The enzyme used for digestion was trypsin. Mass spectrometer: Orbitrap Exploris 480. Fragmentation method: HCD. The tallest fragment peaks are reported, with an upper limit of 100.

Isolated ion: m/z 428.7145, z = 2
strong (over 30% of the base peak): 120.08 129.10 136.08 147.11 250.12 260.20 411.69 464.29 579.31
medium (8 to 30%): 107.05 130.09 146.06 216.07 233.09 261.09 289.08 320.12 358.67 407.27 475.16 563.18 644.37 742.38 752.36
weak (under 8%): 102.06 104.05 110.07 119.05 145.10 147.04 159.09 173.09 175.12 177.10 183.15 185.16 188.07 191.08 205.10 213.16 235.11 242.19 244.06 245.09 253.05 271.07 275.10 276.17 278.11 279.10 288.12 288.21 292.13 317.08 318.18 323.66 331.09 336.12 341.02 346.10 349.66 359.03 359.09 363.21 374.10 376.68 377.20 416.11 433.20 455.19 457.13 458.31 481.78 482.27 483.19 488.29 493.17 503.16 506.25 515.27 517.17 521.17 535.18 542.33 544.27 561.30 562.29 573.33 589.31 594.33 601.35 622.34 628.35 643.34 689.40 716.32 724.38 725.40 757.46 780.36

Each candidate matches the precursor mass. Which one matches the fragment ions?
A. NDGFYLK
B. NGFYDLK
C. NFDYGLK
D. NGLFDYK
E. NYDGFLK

Choose E, NYDGFLK.

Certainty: 99%
Assigned peaks:
120.08  F immonium
129.10  y(1)-H2O
130.09  y(1)-NH3
136.08  Y immonium
147.11  y(1)
177.10  int GF-CO
205.10  int GF
242.19  y(2)-H2O
250.12  a(2)
260.20  y(2)
261.09  b(2)-NH3
278.11  b(2)
279.10  int YD
318.18  int GFL
320.12  int DGF
336.12  int YDG
407.27  y(3)
433.20  int DGFL
464.29  y(4)
483.19  int YDGF
561.30  y(5)-H2O
562.29  y(5)-NH3
579.31  y(5)
742.38  y(6)